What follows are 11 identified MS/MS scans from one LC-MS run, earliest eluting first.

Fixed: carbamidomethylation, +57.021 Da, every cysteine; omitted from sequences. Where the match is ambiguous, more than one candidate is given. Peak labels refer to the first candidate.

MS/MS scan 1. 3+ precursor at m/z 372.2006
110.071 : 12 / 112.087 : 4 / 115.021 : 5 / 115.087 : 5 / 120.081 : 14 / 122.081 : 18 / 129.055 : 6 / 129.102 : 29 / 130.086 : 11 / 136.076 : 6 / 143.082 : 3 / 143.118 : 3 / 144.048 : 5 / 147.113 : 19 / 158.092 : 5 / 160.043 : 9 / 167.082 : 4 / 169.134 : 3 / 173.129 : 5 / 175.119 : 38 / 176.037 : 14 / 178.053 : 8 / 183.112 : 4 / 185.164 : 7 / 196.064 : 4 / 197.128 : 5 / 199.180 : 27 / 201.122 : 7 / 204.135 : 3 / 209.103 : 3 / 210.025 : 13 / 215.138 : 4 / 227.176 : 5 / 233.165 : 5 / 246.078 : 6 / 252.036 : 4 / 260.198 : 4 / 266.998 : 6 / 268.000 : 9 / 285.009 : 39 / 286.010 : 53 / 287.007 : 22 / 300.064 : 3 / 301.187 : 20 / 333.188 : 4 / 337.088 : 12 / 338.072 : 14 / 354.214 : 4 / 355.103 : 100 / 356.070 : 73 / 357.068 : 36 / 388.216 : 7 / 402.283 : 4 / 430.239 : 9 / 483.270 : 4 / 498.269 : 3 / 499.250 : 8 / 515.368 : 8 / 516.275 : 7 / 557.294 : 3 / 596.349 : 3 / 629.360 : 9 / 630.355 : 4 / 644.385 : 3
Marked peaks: Imm-R-NH3 at 112.087, y(1)-NH3+ at 158.092, y(1)+ at 175.119, b(2)-NH3+ at 183.112, a(3)+ at 301.187, y(3)+ at 333.188, y(4)+ at 430.239, b(5)+ at 557.294
Proposed peptide: KAEIDQPGTR
P(correct): 90%
Not ruled out: n/a
Molecular formula: C46H79N15O17 | Monoisotopic mass: 1113.5778 Da | Precursor error: +1.9 ppm | Explained intensity: 11% | Order taken from the database: K1-D5, G8-T9

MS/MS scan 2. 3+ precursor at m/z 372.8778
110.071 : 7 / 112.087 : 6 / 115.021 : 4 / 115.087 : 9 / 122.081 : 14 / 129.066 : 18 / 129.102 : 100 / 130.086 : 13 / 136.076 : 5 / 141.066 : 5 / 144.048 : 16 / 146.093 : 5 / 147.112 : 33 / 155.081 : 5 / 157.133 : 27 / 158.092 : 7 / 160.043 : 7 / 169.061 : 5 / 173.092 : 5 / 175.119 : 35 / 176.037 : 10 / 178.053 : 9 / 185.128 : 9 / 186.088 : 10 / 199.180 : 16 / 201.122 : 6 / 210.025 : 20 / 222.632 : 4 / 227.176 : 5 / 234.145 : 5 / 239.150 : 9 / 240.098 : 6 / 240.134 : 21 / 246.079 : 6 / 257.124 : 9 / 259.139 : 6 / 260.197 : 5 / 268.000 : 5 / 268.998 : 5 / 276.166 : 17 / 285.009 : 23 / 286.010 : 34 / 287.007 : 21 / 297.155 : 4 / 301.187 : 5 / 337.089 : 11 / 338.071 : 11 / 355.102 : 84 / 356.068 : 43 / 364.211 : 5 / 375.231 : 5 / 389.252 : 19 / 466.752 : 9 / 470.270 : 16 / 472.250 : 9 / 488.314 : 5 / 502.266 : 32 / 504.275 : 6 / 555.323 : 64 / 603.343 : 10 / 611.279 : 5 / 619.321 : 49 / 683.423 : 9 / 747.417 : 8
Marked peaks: Imm-R-NH3 at 112.087, a(2)+ at 157.133, y(1)-NH3+ at 158.092, y(1)+ at 175.119, b(2)+ at 185.128, int(AGQ) at 257.124, y(2)-NH3+ at 259.139, y(2)+ at 276.166, y(3)+ at 375.231, y(8)++ at 466.752, y(9)-CH4SO++ at 470.270, y(9)++ at 502.266, y(5)-CH4SO+ at 555.323, y(5)+ at 619.321, y(6)-CH4SO+ at 683.423, y(6)+ at 747.417
Proposed peptide: IAGQKPM[Oxidation]VTR
P(correct): 99%
Not ruled out: n/a
Molecular formula: C47H85N15O14S | Monoisotopic mass: 1115.6121 Da | Precursor error: -0.5 ppm | Explained intensity: 31% | Order taken from the database: G3-Q4, P6-M7

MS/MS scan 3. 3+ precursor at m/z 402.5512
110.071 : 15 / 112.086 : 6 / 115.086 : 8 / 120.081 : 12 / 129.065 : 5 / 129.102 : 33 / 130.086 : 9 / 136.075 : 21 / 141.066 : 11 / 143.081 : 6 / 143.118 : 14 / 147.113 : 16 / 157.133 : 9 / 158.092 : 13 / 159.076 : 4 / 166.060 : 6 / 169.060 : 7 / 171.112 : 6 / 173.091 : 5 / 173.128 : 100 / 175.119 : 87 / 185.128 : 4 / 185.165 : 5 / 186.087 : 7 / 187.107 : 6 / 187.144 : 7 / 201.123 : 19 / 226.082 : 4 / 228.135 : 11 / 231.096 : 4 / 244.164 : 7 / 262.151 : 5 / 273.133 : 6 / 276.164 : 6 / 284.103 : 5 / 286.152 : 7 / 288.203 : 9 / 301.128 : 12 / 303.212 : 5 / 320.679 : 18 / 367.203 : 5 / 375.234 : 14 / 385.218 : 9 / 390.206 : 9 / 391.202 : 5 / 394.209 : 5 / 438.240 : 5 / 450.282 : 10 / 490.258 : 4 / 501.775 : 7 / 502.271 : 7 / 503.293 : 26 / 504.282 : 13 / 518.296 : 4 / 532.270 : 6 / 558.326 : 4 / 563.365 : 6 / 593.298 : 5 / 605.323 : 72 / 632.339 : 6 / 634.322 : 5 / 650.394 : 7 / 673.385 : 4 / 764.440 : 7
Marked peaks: Imm-R-NH3 at 112.086, Imm-F at 120.081, a(2)+ at 158.092, b(2)-NH3+ at 169.060, y(1)+ at 175.119, b(2)+ at 186.087, a(3)+ at 286.152, y(2)+ at 303.212, y(7)-NH3++ at 438.240, y(3)+ at 450.282, y(8)-H2O++ at 501.775, y(8)-NH3++ at 502.271, y(4)+ at 563.365, y(5)+ at 650.394, y(6)+ at 764.440
Proposed peptide: ANQQNSLFKR
P(correct): 99%
Not ruled out: n/a
Molecular formula: C51H84N18O16 | Monoisotopic mass: 1204.6313 Da | Precursor error: +0.4 ppm | Explained intensity: 24% | Order taken from the database: A1-N2

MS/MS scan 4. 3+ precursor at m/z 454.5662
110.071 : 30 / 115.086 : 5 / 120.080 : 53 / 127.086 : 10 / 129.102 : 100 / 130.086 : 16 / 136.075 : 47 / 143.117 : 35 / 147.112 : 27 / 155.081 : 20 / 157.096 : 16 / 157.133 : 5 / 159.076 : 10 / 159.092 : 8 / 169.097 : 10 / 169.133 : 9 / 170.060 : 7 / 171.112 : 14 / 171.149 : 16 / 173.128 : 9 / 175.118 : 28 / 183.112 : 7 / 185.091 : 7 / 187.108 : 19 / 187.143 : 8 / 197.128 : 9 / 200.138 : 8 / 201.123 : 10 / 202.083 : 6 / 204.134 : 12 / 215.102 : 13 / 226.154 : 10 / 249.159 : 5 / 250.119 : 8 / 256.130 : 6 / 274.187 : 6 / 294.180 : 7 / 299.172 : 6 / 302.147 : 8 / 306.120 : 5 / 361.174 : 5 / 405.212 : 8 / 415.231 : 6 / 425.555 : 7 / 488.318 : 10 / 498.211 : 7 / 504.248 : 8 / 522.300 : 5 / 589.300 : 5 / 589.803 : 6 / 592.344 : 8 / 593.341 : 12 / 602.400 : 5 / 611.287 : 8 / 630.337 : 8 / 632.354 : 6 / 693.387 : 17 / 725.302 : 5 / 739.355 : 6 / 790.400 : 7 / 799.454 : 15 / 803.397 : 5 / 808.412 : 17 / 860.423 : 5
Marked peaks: Imm-H at 110.071, Imm-F at 120.080, y(1)-H2O+ at 129.102, y(1)-NH3+ at 130.086, y(1)+ at 147.112, a(2)+ at 157.096, b(2)+ at 185.091, y(2)-NH3+ at 187.108, y(2)+ at 204.134, int(PGIF) at 415.231, y(11)+++ at 425.555, y(8)++ at 504.248, y(10)++ at 589.300, y(10)++ iso1 at 589.803, y(7)+ at 860.423
Proposed peptide: SPGIFFEHDKGK
P(correct): 90%
Not ruled out: n/a
Molecular formula: C63H92N16O18 | Monoisotopic mass: 1360.6776 Da | Precursor error: -0.6 ppm | Explained intensity: 38% | Order taken from the database: G3-I4, F6-K10

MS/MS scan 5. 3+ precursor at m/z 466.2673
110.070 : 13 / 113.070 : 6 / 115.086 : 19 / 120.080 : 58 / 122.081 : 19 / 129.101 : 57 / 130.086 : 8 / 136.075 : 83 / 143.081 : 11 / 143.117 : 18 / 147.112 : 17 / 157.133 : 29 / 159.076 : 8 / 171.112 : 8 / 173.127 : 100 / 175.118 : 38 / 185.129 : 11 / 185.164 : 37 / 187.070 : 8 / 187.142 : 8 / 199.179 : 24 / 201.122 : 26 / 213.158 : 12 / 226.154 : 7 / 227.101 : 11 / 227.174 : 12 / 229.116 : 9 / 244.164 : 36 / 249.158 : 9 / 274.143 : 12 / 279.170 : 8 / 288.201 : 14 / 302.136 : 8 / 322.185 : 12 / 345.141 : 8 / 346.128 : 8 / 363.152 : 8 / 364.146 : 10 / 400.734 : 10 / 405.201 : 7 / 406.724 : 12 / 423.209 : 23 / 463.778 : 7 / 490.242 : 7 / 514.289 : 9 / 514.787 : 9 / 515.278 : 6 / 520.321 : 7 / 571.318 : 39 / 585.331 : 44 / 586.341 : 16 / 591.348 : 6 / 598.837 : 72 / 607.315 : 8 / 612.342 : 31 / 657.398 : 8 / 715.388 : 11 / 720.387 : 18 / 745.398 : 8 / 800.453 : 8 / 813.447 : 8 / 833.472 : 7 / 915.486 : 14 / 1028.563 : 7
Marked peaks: a(2)+ at 173.127, y(1)+ at 175.118, b(2)+ at 201.122, y(5)+ at 585.331, y(11)++ at 598.837, y(7)+ at 813.447
Proposed peptide: TVGIGRLDPEIAR
P(correct): 90%
Not ruled out: n/a
Molecular formula: C60H105N19O19 | Monoisotopic mass: 1395.7834 Da | Precursor error: -2.4 ppm | Explained intensity: 24% | Order taken from the database: T1-V2, G3-R6, L7-D8, P9-A12
Likely co-fragmented peptide: AAILLDTKGPEIR/3 at m/z 466.27, with b(2)+ at 143.081, y(2)+ at 288.201, y(5)+ at 571.318, y(7)+ at 800.453, y(8)+ at 915.486, y(9)+ at 1028.563

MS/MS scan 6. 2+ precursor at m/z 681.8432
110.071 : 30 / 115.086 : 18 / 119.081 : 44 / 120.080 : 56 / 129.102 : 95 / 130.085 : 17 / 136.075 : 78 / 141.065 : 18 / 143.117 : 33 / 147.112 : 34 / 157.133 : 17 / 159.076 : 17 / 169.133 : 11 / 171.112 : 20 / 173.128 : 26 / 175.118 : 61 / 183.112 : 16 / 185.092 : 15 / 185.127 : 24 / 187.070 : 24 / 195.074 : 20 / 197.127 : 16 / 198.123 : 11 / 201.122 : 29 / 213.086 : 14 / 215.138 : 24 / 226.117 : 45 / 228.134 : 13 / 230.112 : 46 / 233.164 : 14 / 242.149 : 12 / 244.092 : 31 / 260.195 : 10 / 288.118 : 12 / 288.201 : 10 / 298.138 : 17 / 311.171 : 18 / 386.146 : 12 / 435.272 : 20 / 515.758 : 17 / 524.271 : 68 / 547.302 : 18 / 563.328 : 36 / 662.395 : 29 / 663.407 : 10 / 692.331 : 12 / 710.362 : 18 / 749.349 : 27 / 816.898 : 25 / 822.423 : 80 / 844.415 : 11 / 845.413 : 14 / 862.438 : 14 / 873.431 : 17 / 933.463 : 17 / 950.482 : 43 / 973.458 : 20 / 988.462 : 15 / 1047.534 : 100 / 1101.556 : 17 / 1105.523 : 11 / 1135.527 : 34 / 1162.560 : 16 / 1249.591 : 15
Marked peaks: Imm-F at 120.080, a(2)+ at 173.128, y(1)+ at 175.118, b(2)-H2O+ at 183.112, b(2)+ at 201.122, y(2)+ at 288.201, b(3)-H2O+ at 298.138, int(PQC) at 386.146, y(3)+ at 435.272, y(8)-NH3++ at 515.758, y(8)++ at 524.271, y(4)+ at 563.328, y(5)+ at 662.395, y(6)+ at 822.423, y(7)-NH3+ at 933.463, y(7)+ at 950.482, y(8)+ at 1047.534, y(9)+ at 1162.560, y(10)+ at 1249.591
Proposed peptide: LSDPQCVQFLR
P(correct): 99%
Not ruled out: n/a
Molecular formula: C59H95N17O18S | Monoisotopic mass: 1361.6762 Da | Precursor error: -3.2 ppm | Explained intensity: 39% | Order taken from the database: none

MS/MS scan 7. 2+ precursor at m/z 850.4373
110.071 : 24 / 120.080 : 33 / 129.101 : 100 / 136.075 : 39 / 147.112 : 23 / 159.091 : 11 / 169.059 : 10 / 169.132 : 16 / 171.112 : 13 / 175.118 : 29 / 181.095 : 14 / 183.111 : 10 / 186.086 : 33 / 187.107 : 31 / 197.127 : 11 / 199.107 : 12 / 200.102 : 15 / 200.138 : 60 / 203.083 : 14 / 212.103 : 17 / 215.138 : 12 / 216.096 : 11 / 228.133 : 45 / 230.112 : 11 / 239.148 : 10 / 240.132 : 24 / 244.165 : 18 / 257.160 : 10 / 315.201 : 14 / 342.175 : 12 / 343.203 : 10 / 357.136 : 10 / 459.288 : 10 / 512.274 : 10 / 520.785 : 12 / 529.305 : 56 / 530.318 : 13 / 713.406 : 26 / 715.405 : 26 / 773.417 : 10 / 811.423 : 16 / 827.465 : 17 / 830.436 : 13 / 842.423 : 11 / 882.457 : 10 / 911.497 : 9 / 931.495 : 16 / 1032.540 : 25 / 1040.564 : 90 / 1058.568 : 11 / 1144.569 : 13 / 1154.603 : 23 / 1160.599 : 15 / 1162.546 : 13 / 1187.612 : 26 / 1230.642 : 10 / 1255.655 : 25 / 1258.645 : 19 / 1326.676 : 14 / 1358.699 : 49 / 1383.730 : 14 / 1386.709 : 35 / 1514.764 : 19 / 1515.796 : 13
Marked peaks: y(1)-H2O+ at 129.101, y(1)+ at 147.112, Imm-W at 159.091, a(2)+ at 200.138, b(2)+ at 228.133, y(2)-H2O+ at 257.160, b(3)+ at 342.175, y(4)+ at 459.288, y(6)+ at 773.417, y(8)+ at 931.495, y(9)+ at 1032.540, y(10)+ at 1160.599, y(12)+ at 1358.699
Proposed peptide: NINPTQTSAWQALQK
P(correct): 99%
Not ruled out: n/a
Molecular formula: C74H118N22O24 | Monoisotopic mass: 1698.8689 Da | Precursor error: -5.2 ppm | Explained intensity: 28% | Order taken from the database: N1-I2, P4-T5, S8-A9, W10-Q11, A12-Q14
Likely co-fragmented peptide: GQMGATNPLDSVPGSIR/2 at m/z 850.43, with y(1)+ at 175.118, b(2)+ at 186.086, y(5)+ at 529.305, y(7)+ at 715.405, y(8)+ at 830.436, y(10)+ at 1040.564, y(11)+ at 1154.603, y(12)+ at 1255.655

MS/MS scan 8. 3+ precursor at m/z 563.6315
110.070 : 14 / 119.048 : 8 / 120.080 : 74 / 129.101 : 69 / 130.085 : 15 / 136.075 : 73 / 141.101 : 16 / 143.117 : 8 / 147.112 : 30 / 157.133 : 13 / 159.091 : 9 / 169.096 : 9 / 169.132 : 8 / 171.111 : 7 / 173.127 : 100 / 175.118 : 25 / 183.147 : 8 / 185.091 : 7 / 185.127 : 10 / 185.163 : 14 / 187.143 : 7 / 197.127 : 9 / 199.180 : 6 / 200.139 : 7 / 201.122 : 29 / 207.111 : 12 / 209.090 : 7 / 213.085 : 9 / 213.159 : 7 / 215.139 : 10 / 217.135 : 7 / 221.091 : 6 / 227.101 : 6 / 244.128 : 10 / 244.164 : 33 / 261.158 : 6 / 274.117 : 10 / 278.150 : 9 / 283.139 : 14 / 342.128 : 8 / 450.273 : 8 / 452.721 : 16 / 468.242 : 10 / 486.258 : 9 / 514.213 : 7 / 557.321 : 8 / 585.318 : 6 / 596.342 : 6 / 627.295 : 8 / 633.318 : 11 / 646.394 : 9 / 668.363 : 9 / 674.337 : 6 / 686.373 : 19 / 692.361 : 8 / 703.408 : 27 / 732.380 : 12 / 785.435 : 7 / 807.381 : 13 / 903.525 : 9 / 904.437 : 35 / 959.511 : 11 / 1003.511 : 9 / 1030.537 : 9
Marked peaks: y(1)-H2O+ at 129.101, y(1)-NH3+ at 130.085, y(1)+ at 147.112, a(2)+ at 173.127, b(2)+ at 201.122, y(2)+ at 278.150, int(PDE) at 342.128, y(8)++ at 452.721, int(PDETA) at 514.213, int(PDETAL) at 627.295, b(6)-H2O+ at 668.363, b(6)+ at 686.373, y(6)+ at 692.361, b(7)+ at 785.435, y(7)+ at 807.381, y(8)+ at 904.437, y(9)+ at 1003.511
Proposed peptide: SLEDKLVPDETALMK
P(correct): 99%
Not ruled out: n/a
Molecular formula: C73H125N17O26S | Monoisotopic mass: 1687.8702 Da | Precursor error: +1.4 ppm | Explained intensity: 39% | Order taken from the database: S1-L2, E3-L6, E10-L13

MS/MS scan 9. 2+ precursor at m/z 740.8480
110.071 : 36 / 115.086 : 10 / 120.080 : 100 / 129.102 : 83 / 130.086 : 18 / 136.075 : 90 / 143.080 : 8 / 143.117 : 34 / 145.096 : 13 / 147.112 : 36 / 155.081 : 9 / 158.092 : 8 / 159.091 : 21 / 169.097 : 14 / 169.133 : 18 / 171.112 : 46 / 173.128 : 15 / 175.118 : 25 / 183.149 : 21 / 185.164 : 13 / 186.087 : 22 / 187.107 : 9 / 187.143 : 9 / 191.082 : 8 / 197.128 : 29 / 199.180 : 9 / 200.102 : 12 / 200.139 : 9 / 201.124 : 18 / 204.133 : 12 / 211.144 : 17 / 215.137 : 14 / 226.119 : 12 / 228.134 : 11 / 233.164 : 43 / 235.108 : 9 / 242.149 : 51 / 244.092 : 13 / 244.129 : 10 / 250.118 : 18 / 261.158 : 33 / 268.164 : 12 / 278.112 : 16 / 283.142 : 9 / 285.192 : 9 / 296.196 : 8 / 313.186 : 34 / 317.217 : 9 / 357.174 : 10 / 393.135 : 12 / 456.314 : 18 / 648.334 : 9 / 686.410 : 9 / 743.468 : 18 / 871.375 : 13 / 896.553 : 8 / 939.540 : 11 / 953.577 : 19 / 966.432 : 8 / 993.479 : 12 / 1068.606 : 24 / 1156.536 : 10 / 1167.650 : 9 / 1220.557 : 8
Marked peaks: Imm-F at 120.080, y(1)-H2O+ at 129.102, y(1)-NH3+ at 130.086, Imm-Y at 136.075, y(1)+ at 147.112, Imm-W at 159.091, a(2)+ at 233.164, y(2)-NH3+ at 244.129, b(2)+ at 261.158, b(6)+ at 871.375, y(8)-CH4SO+ at 993.479, y(9)-CH4SO+ at 1156.536, b(9)+ at 1220.557
Proposed peptide: IFYWNM[Oxidation]TTFNK
P(correct): 90%
Not ruled out: n/a
Molecular formula: C71H97N15O18S | Monoisotopic mass: 1479.6857 Da | Precursor error: -2.9 ppm | Explained intensity: 37% | Order taken from the database: I1-F2, Y3-M6, T7-F9

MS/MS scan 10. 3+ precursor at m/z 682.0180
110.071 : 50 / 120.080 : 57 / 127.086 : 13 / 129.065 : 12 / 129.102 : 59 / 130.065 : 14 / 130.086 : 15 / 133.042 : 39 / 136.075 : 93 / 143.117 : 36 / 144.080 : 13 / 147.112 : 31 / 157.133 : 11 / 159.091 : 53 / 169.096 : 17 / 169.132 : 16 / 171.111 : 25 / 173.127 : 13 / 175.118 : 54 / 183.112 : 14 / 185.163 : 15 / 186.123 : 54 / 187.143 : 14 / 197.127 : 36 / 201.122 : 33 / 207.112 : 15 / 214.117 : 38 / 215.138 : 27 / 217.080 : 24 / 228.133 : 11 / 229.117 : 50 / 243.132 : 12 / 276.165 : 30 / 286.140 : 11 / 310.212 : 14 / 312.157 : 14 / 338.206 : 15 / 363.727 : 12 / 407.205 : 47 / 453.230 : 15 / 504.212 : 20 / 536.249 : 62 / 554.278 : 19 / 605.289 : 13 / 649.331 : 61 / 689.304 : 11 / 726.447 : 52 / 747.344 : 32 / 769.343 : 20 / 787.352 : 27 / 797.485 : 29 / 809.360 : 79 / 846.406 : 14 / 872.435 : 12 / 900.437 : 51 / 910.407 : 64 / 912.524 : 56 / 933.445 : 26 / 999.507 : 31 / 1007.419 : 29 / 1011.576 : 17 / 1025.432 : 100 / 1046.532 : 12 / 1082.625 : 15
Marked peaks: Imm-C(cam) at 133.042, y(1)+ at 175.118, a(2)+ at 186.123, b(2)+ at 214.117, y(6)++ at 363.727, b(7)+ at 689.304, y(6)+ at 726.447, y(7)+ at 797.485, y(9)+ at 1011.576, y(10)+ at 1082.625
Proposed peptide: NVTTGDTLCAVDAPVILER
P(correct): 90%
Not ruled out: n/a
Molecular formula: C86H146N24O31S | Monoisotopic mass: 2043.0307 Da | Precursor error: +0.7 ppm | Explained intensity: 16% | Order taken from the database: N1-V2, T3-T7, L8-C9, V11-D12, P14-E18
Likely co-fragmented peptide: DRVEDATLVLSVGDEVEAK/3 at m/z 682.35, with y(1)+ at 147.112, y(7)+ at 747.344, b(7)+ at 787.352, b(8)+ at 900.437, y(9)+ at 933.445, b(9)+ at 999.507, y(10)+ at 1046.532

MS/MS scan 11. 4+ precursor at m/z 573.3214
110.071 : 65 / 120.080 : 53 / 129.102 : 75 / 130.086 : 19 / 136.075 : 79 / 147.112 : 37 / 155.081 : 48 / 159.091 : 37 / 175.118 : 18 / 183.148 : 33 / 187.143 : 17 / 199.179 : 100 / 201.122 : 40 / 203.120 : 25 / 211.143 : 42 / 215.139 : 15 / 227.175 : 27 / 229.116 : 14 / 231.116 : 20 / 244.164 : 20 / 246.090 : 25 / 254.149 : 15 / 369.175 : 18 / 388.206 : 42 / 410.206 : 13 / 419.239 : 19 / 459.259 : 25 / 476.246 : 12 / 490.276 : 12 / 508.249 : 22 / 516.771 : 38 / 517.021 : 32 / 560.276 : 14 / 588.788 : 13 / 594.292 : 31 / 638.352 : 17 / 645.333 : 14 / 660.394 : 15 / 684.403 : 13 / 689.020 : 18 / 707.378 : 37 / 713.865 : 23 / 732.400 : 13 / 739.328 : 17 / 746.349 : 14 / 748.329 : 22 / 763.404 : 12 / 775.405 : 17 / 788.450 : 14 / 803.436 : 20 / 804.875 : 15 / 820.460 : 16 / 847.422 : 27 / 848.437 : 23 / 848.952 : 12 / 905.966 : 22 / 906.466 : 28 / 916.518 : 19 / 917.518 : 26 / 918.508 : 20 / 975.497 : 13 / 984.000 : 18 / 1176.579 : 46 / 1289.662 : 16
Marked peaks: Imm-H at 110.071, y(1)-H2O+ at 129.102, y(1)-NH3+ at 130.086, y(1)+ at 147.112, a(2)+ at 199.179, b(2)+ at 227.175, int(PGV) at 254.149, int(PGVD) at 369.175, y(12)+++ at 476.246, y(19)++++ at 516.771, y(19)++++ iso1 at 517.021, y(10)++ at 588.788, y(11)++ at 645.333, y(12)++ at 713.865, y(13)++ at 763.404, y(7)+ at 847.422, y(16)++ at 905.966, y(16)++ iso1 at 906.466, y(18)-NH3++ at 975.497, y(18)++ at 984.000, y(10)+ at 1176.579, y(11)+ at 1289.662
Proposed peptide: ILPGVDGLVHISEISNDRVEK
P(correct): 90%
Not ruled out: n/a
Molecular formula: C100H168N28O33 | Monoisotopic mass: 2289.2329 Da | Precursor error: +10.3 ppm | Explained intensity: 40% | Order taken from the database: G4-V5, D6-L8, S12-I14, S15-E20

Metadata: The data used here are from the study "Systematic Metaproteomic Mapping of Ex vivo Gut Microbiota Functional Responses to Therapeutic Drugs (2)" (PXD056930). Recorded for this sample: organism: human gut metagenome; material: feces (ex vivo cultured gut microbiota). Proteins were subjected to digestion with trypsin. Setup: Orbitrap Exploris 480, HCD.